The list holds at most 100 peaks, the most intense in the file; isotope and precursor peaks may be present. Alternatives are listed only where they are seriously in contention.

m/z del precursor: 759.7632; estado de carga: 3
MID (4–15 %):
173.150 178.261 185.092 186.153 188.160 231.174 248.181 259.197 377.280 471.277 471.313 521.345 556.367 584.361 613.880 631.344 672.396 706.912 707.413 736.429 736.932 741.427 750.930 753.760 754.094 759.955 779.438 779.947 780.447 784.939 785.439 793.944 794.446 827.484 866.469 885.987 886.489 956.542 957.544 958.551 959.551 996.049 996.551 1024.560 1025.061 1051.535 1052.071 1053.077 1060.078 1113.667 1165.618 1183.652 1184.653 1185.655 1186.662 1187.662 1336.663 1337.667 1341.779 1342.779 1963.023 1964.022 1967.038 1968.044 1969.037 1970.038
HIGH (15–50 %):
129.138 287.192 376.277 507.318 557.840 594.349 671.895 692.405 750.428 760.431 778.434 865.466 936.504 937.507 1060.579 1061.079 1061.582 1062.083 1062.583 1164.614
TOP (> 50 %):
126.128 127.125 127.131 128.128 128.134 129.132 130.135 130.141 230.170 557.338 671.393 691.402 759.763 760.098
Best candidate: [+229.1629]-GPSLK[+229.1629]GDLDASSPSMK[+229.1629], confident
Modifications: a TMT 6/10/11-plex tag on the N-terminus, a TMT 6/10/11-plex tag on K5 and a TMT 6/10/11-plex tag on K16
Molecular formula: C90[13C]12H172N21[15N]3O31S
Monoisotopic mass: 2276.2655 Da
Mass error: +1.0 ppm
Cleavages seen: 13 of 15
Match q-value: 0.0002
Ion assignments: 376.277 (y1), 507.318 (y2), 594.349 (y3), 691.402 (y4), 778.434 (y5), 865.466 (y6), 936.504 (y7), 1051.535 (y8), 1164.614 (y9), 1336.663 (y11), 996.049 (y15(2+)), 287.192 (b1), 471.277 (b3), 584.361 (b4), 471.313 (b5(2+)), 1113.667 (b7), 557.338 (b7(2+)), 613.880 (b8(2+)), 1341.779 (b9), 671.393 (b9(2+)), 706.912 (b10(2+)), 750.428 (b11(2+)), 793.944 (b12(2+)), 885.987 (b14(2+)), 741.427 (b11-18(2+)), 784.939 (b12-18(2+)), 259.197 (a1), 556.367 (a4), 753.760 (p-18(3+)), 759.763 (p(3+)), 185.092 (internal PS), 827.484 (internal PSLK[+229.1629]GD), 230.170 (intact tag), 126.128 (reporter), 127.125 (reporter), 127.131 (reporter), 128.128 (reporter), 128.134 (reporter), 129.132 (reporter), 129.138 (reporter), 130.135 (reporter), 130.141 (reporter), 231.174 (intact tag iso1), 377.280 (y1 iso1), 557.840 (b7(2+) iso1), 671.895 (b9(2+) iso1), 672.396 (b9(2+) iso2), 692.405 (y4 iso1), 707.413 (b10(2+) iso1), 750.930 (b11(2+) iso1), 754.094 (p-18(3+) iso1), 760.098 (p(3+) iso1), 760.431 (p(3+) iso2), 779.438 (y5 iso1), 780.447 (y5 iso2), 785.439 (b12-18(2+) iso1), 794.446 (b12(2+) iso1), 866.469 (y6 iso1), 886.489 (b14(2+) iso1), 937.507 (y7 iso1), 996.551 (y15(2+) iso1), 1165.618 (y9 iso1), 1337.667 (y11 iso1), 1342.779 (b9 iso1)

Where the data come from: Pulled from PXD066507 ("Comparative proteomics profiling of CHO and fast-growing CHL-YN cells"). Species sampled: Cricetulus griseus. Sample conditions: tmt channels: CHO-K1-IgG cells, CHL-YN-IgG cells, lung tissue (triplicates); fraction: 12. Digestion was done with trypsin. Measured on Orbitrap Fusion Lumos (HCD).